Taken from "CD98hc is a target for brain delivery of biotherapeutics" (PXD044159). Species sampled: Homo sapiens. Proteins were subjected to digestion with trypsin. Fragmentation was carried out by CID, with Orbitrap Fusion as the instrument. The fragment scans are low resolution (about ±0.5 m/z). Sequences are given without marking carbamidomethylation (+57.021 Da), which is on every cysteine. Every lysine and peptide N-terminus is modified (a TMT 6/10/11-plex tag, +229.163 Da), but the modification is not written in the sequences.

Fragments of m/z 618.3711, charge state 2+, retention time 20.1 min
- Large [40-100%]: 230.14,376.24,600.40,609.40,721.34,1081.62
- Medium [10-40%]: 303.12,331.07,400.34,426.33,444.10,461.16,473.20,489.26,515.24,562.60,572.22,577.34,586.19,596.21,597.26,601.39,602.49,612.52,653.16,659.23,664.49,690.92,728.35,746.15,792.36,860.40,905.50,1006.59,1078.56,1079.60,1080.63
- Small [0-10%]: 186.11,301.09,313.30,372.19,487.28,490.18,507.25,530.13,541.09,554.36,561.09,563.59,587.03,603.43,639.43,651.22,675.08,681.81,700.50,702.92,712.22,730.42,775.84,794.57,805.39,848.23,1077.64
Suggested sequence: TLAGSSNK, probability 99%
PTMs: only the fixed ones | Chemical formula: C47[13C]8H96N12[15N]2O17 | Calculated mass: 1234.7287 Da | Error: -0.8 ppm | Cleavages seen: 6 of 7 | Protein match: Ski oncogene (SKI, P12755) | Taxon: Homo sapiens
Ions assigned:
609.40 p-18(2+)
721.34 y5
376.24 y1
792.36 y6
905.50 y7
515.24 b3
577.34 y3
444.10 b2 or y7-18(2+)
331.07 b1
473.20 y2-17
572.22 b4
659.23 b5
860.40 b7
728.35 b6-18
303.12 a1
487.28 a3
554.36 b4-18